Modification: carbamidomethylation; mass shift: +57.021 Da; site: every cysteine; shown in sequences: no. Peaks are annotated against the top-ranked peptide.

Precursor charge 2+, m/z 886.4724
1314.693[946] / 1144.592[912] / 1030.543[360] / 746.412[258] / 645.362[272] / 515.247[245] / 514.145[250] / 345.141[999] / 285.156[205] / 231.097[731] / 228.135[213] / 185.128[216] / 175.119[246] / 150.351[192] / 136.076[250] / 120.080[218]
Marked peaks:
* 175.119 = y1
* 185.128 = int AL
* 228.135 = int NL
* 231.097 = b2
* 285.156 = int NLG
* 345.141 = b3
* 515.247 = b5
* 645.362 = y7
* 746.412 = y8
* 1030.543 = y11
* 1144.592 = y12
* 1314.693 = y14
Best hit: TENLGLNGNLTGALSAAR (prob. 99%)
Modified residues: none | Chemical formula: C73H126N24O27 | Calculated mass: 1770.9224 Da | Error: +4.4 ppm | Intensity explained: 86% | Backbone bonds with an ion: 9 of 17 | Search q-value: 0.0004 | Precursor neutral mass: 1770.930 Da | Stretches of unproven order: T1-E2, G8-L10, G12-A17

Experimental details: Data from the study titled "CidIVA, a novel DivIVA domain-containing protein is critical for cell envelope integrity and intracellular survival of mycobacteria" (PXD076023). Experimental condition: organism: Mycobacterium smegmatis; material: cell lysate immunoprecipitate; treatment: anti-FLAG pull-down; time: 12 h growth. Enzyme used for proteolysis: trypsin. Which instrument and fragmentation? orbitrap and HCD.